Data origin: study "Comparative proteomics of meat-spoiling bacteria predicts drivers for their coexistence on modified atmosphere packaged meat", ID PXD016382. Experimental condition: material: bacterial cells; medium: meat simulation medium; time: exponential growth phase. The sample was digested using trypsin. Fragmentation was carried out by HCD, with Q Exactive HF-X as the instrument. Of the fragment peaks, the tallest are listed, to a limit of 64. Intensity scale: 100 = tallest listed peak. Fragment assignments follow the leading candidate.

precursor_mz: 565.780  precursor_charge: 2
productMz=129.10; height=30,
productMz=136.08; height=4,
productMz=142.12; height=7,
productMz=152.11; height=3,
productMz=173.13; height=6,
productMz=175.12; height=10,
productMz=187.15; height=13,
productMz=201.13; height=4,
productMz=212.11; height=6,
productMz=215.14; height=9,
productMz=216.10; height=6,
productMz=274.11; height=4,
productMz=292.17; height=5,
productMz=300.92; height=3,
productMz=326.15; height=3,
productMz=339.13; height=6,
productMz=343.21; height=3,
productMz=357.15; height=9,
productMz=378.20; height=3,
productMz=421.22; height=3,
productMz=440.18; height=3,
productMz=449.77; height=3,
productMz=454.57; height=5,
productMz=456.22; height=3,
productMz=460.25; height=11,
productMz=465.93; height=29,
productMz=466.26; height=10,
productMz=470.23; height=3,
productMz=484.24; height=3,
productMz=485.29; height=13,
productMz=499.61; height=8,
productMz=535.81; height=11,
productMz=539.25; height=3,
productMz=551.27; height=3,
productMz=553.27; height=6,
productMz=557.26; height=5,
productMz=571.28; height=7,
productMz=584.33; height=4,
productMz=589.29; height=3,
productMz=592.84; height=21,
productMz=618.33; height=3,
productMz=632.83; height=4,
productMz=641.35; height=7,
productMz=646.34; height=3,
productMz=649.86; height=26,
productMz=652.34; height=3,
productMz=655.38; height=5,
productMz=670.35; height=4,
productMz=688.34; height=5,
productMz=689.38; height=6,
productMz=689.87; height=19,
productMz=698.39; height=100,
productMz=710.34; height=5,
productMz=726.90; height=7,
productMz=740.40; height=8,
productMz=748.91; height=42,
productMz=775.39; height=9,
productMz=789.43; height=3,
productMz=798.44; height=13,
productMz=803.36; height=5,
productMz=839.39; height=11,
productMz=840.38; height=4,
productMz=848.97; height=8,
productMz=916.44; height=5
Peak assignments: {"175.12": "y1+ +R", "710.34": "y6+", "839.39": "y7+ +E", "484.24": "y8++ +K", "292.17": "b2+ +YK", "421.22": "b3+ +E", "646.34": "y6-CH4SO+", "775.39": "y7-CH4SO+", "557.26": "precursor-NH3++", "136.08": "Y immonium"}
Interpretation: YKETVM(ox)MGR
Match probability: 50%
Also possible: YKETVMM(ox)GR (prob. 40%)
Too few site-determining ions to place the modification firmly.
Neutral mass: 1129.545 Da